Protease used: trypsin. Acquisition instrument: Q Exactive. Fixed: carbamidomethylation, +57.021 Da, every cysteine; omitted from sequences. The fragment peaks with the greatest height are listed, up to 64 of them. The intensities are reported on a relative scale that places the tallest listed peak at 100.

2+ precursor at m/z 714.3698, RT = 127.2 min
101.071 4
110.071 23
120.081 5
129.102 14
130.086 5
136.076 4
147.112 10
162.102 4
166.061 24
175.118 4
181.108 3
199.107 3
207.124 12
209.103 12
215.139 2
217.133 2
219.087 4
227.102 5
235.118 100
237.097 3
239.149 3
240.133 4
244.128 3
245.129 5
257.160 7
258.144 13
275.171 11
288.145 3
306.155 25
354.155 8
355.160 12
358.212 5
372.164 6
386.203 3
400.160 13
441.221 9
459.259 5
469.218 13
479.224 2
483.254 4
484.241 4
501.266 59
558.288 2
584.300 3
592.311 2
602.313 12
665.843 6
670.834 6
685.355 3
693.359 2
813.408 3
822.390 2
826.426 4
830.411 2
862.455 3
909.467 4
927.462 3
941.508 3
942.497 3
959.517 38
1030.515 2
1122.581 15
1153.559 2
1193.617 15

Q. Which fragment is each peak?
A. imm. Q (101.071) | imm. H (110.071) | imm. F (120.081) | y1-H2O (129.102) | y1-NH3 (130.086) | imm. Y (136.076) | y1 (147.112) | internal-HA-CO (181.108) | internal-TP (199.107) | a2 (207.124) | internal-HA (209.103) | internal-LT (215.139) | internal-PF-CO (217.133) | internal-PE (227.102) | b2 (235.118) | internal-PF (245.129) | y2-H2O (257.160) | y2-NH3 (258.144) | y2 (275.171) | b3-H2O (288.145) | b3 (306.155) | internal-PEQ (355.160) | internal-PFL (358.212) | internal-HAY (372.164) | y3-H2O (386.203) | a4 (441.221) | internal-PFLT (459.259) | b4 (469.218) | internal-AYPF (479.224) | y4-H2O (483.254) | y4-NH3 (484.241) | y4 (501.266) | y5-H2O (584.300) | y5 (602.313) | y11++ (665.843) | internal-PFLTPE (685.355) | b7 (826.426) | b8-H2O (909.467) | b8 (927.462) | y8-H2O (941.508) | y8-NH3 (942.497) | y8 (959.517) | y9 (1122.581) | b10 (1153.559) | y10 (1193.617)

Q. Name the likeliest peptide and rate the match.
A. PHAYPFLTPEQK
ID confidence: firm
Lower-ranked matches: none

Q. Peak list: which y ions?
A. y1, y2, y4, y5, y8, y9, y10 and y11.

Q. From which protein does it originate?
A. Fructose-bisphosphate aldolase (aldoaa, Q803Q7), residues 2 to 13.

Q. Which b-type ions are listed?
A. b2, b3, b4, b7, b8 and b10.

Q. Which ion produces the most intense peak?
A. The ion b2 gives the peak at m/z 235.118; it corresponds to the first 2 residues (PH), charge 1+.